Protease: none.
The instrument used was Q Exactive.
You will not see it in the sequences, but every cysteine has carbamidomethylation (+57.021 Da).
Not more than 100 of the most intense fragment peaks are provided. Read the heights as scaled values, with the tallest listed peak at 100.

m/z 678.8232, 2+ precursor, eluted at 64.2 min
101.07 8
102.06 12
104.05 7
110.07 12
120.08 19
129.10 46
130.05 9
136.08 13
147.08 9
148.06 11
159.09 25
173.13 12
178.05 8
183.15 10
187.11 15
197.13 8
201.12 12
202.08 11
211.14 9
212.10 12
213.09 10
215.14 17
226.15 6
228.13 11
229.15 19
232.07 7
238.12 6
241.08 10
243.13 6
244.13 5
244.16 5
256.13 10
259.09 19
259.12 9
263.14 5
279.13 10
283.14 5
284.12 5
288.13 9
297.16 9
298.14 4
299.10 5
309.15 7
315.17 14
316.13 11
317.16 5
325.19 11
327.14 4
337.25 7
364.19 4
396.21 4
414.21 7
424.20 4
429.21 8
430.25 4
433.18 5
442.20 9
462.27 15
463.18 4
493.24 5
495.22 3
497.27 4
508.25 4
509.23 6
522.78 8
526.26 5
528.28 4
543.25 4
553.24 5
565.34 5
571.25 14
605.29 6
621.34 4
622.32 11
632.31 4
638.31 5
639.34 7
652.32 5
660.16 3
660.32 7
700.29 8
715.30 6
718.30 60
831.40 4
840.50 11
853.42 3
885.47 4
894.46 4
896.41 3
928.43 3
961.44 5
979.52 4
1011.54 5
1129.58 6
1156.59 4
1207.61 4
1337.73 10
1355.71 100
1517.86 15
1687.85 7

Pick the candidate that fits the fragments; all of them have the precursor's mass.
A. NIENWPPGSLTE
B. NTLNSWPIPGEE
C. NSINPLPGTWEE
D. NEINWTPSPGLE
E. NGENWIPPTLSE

C = NSINPLPGTWEE. Counting the matched b and y ions gives 2 for A, 1 for B, 10 for C, 1 for D and 1 for E.

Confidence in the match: very high, 99%
Ions assigned: 102.06 imm(E); 130.05 y1-H2O; 148.06 y1; 159.09 imm(W); 202.08 b2; 238.12 internal PGT-H2O; 256.13 internal PGT; 259.09 y2-H2O; 297.16 b3-H2O; 298.14 b3-NH3; 315.17 b3; 325.19 internal INP; 429.21 b4; 442.20 internal PGTW; 463.18 y3; 508.25 b5-H2O; 509.23 b5-NH3; 526.26 b5; 571.25 internal PGTWE; 621.34 b6-H2O; 622.32 b6-NH3; 639.34 b6; 700.29 y6-H2O; 718.30 y6; 894.46 b9; 928.43 y8